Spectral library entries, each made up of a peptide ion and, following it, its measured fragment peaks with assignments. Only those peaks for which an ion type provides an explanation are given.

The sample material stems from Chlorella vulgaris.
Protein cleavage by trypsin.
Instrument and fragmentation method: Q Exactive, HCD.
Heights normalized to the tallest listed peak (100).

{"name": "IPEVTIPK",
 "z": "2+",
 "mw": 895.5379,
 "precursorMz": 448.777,
 "mass_to_charge": [102.055,129.102,130.086,147.113,183.113,183.149,199.108,201.123,211.144,215.139,226.155,227.103,229.119,244.165,312.155,326.171,330.165,340.187,357.251,383.229,392.234,427.219,458.298,512.307,522.292,540.303,557.365,686.409,783.462],
 "RelativeIntensity": [6,32,16,28,4,11,30,5,7,3,19,45,3,97,8,29,8,4,6,4,100,25,10,12,26,16,25,24,26],
 "ion": ["immonium E","y1-H2O","y1-NH3","y1","internal VT-H2O","a2","internal PE-CO","internal VT","b2","internal TI","y2-H2O","internal PE","internal EV","y2","internal EVT-H2O","internal PEV","internal EVT","b3","y3","y7-H2O^2","y7^2","internal PEVT","y4","a5","b5-H2O","b5","y5","y6","y7"]}
Confidence: firm, 99%

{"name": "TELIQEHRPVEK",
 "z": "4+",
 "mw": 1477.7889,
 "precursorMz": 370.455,
 "mass_to_charge": [101.071,102.055,110.072,129.102,130.086,147.113,203.102,213.087,231.097,258.145,383.221,472.275,502.768,503.262,511.774,568.313,765.432,894.469],
 "RelativeIntensity": [39,36,25,100,46,52,63,18,33,33,28,19,38,79,29,30,24,17],
 "ion": ["immonium Q","immonium E","immonium H","y1-H2O","y1-NH3","y1","a2","b2-H2O","b2","y2-H2O","y6^2","y4","y8-H2O^2","y8-NH3^2","y8^2","y9^2","y6","y7"]}
Confidence: firm, 99%